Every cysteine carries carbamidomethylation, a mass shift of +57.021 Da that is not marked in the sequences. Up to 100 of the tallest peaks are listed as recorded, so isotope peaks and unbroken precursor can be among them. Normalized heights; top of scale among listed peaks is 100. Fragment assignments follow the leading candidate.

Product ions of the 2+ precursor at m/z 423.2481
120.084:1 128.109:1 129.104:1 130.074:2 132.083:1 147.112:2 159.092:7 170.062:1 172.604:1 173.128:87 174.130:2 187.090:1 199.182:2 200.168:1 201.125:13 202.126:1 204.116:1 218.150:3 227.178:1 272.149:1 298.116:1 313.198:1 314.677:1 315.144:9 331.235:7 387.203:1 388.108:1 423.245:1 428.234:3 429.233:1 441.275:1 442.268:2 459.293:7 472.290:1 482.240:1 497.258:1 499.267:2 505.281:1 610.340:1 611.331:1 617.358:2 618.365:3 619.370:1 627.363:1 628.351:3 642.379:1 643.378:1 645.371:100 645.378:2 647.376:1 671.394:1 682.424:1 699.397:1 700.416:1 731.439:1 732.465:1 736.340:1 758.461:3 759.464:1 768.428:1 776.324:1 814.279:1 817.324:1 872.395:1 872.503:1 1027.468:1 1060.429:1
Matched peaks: 147.112 y1, 218.150 y2, 331.235 y3, 459.293 y4, 645.371 y5, 758.461 y6, 201.125 b2, 387.203 b3, 628.351 b5, 699.397 b6, 129.104 y1-H2O, 442.268 y4-NH3, 314.677 y5-NH3 2+, 497.258 b4-H2O, 610.340 b5-H2O, 611.331 b5-NH3, 173.128 a2, 671.394 a6, 315.144 internal WQ, 428.234 internal IWQ, 499.267 internal WQLA, 159.092 immonium W, 174.130 a2 iso1, 202.126 b2 iso1, 759.464 y6 iso1
Leading candidate: SIWQLAK (0.95); SLWQLAK (0.05)
PTMs: none | Chemical formula: C40H64N10O10 | Theoretical neutral mass: 844.4807 Da | Error: +1.1 ppm | Precursor neutral mass: 844.482 Da | Order taken from the database: none

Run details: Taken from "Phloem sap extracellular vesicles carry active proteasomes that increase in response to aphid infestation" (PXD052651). Biological source: Cucumis melo var. momordica. Sample details: material: phloem sap extracellular vesicles. The proteins were cleaved with trypsin. What were the spectra measured on? TripleTOF 5600.